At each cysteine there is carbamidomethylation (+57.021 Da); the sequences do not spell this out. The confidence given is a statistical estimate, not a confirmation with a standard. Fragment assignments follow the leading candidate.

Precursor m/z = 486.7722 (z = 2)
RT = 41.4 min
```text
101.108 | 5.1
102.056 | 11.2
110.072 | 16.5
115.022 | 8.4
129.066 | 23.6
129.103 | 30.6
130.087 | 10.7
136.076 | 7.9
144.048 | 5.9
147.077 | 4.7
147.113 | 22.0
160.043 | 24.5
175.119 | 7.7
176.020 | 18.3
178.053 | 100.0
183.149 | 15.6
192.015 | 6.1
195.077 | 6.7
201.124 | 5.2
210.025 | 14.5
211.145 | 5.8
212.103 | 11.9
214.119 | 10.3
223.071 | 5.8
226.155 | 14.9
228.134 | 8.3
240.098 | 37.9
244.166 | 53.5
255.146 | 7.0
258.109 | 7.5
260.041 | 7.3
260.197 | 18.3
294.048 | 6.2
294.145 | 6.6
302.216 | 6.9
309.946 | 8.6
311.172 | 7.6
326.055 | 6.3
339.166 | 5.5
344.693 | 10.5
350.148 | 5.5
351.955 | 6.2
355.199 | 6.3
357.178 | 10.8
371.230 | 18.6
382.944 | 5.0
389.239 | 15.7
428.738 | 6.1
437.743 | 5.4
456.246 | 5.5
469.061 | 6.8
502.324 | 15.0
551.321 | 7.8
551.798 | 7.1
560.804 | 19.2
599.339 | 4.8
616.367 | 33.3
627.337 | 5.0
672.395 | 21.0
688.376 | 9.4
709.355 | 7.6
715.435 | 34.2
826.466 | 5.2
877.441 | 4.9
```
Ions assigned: 147.113: y1+ | 260.197: y2+ | 389.239: y3+ | 502.324: y4+ | 616.367: y5+ | 715.435: y6+ | 258.109: b2+ | 357.178: b3+ | 129.103: y1-H2O+ | 130.087: y1-NH3+ | 371.230: y3-H2O+ | 599.339: y5-NH3+ | 826.466: y7-NH3+ | 240.098: b2-H2O+ | 339.166: b3-H2O+ | 102.056: a1+ | 456.246: internal VNIE | 101.108: imm K
Peptide candidates:
- EQVNIELK, probability 99%
Mods: none
Molecular formula: C42H73N11O15
Calculated mass: 971.5288 Da
Matched intensity: 34%
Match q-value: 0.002
Protein match: Nuclear receptor coactivator 6 (NCOA6, Q14686)
Residues: 1435-1442
Protein's organism: Homo sapiens
Measured neutral mass: 971.530 Da

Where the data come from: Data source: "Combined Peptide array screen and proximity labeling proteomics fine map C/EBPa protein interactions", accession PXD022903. Derived from Homo sapiens. The digest was prepared with trypsin. Note that fragmentation was by HCD.